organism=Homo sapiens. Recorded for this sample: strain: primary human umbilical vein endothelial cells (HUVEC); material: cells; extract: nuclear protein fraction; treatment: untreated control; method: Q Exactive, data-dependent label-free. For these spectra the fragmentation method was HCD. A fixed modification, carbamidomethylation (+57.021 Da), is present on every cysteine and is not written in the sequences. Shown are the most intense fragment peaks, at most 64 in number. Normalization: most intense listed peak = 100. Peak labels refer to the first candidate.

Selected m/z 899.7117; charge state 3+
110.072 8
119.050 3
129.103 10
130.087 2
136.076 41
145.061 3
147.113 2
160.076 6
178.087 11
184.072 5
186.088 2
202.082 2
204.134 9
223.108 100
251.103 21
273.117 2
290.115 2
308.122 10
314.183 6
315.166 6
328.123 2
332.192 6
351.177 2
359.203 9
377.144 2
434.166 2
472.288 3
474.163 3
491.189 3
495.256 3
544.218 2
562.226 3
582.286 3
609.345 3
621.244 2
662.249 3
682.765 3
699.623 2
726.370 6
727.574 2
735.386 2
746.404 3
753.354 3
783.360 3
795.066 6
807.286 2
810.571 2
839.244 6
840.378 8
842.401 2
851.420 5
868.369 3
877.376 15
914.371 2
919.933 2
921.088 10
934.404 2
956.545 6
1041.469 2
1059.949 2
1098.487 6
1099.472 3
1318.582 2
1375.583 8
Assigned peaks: 223.108: a2 | 136.076: Imm-Y | 251.103: b2 | 877.376: y20^2 | 129.103: y1-18 | 308.122: b3 | 204.134: y2 | 110.072: Imm-H | 1375.583: y16 | 840.378: y9 | 315.166: y3-17 | 1098.487: y13 | 332.192: y3 | 314.183: y3-18 | 184.072: internal-GSG-18 | 495.256: y4 | 582.286: y5 | 562.226: b7-18 | 491.189: b6-18 | 783.360: y8 | 145.061: internal-GS | 868.369: y20-18^2 | 377.144: b4-18 | 290.115: b3-18 | 1318.582: y15 | 186.088: internal-QG | 130.087: y1-17 | 1041.469: y12 | 434.166: b5-18 | 934.404: y21^2 | 202.082: internal-GSG | 147.113: y1
Assignment: SYGSGGASYNPGSHGGYGGGSGGGSSYQGK
How sure: 0.99
PTMs: none
Formula: C112H157N35O44
Calculated monoisotopic mass: 2696.1124 Da
Mass error: +0.3 ppm
Intensity explained: 72%
Cleavages seen: 15 of 29
Source protein: Interleukin enhancer-binding factor 3 (ILF3, Q12906)
Species: Homo sapiens
Neutral mass: 2696.113 Da
Residues whose order the peaks leave open: S1-Y2, S4-Y9, P11-H14, G16-Y17, G19-S21, G23-S25